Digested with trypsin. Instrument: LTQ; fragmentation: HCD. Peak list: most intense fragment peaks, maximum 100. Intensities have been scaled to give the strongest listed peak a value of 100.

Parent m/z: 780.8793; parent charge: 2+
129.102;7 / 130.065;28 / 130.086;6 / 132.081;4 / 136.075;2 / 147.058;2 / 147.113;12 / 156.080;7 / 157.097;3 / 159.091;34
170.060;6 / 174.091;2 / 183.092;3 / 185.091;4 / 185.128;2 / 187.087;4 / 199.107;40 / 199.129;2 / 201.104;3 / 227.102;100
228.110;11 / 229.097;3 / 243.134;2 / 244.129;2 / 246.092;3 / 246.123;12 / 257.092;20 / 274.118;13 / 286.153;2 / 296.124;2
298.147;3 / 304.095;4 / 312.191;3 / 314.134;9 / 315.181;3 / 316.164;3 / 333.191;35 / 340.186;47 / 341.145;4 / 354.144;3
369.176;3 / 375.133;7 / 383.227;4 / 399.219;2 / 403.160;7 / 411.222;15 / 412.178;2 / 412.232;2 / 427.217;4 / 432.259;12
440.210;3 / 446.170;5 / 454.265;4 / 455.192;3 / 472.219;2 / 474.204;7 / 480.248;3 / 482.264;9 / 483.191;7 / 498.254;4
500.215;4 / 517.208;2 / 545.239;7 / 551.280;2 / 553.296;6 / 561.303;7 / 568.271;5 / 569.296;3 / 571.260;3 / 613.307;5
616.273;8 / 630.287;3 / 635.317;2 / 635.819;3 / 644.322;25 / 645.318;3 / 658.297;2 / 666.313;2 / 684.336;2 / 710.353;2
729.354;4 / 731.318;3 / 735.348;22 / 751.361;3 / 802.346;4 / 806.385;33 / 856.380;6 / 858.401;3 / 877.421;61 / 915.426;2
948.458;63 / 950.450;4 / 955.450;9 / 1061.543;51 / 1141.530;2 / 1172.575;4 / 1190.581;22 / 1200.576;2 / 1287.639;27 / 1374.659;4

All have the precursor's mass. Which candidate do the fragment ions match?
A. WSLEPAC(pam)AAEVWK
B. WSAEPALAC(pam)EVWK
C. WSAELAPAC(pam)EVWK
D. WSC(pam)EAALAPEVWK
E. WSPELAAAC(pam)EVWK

WSPELAAAC(pam)EVWK, candidate E.

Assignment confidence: good
Matched peaks: y1 (147.113) | y2 (333.191) | y3 (432.259) | y4 (561.303) | y5 (735.348) | y6 (806.385) | y7 (877.421) | y8 (948.458) | y9 (1061.543) | y10 (1190.581) | y11 (1287.639) | y11^2+ (644.322) | y12 (1374.659) | b2 (274.118) | b4 (500.215) | b6 (684.336) | y1-H2O (129.102) | y1-NH3 (130.086) | y2-H2O (315.181) | y2-NH3 (316.164) | y10-H2O (1172.575) | y11-H2O^2+ (635.317) | a2 (246.123) | a4 (472.219) | internal SP-CO (157.097) | internal SP (185.091) | internal LA (185.128) | internal PE-CO (199.107) | internal PE (227.102) | internal EL (243.134) | internal AC(pam) (246.092) | internal VW (286.153) | internal SPE-H2O (296.124) | internal C(pam)E (304.095) | internal SPE (314.134) | internal PEL (340.186) | internal AC(pam)E (375.133) | internal PELA (411.222) | internal SPEL (427.217) | internal AAC(pam)E (446.170) | internal AC(pam)EV (474.204) | internal PELAA (482.264) | internal PELAAA (553.296) | W immonium (159.091) | y11-H2O^2+ iso1 (635.819)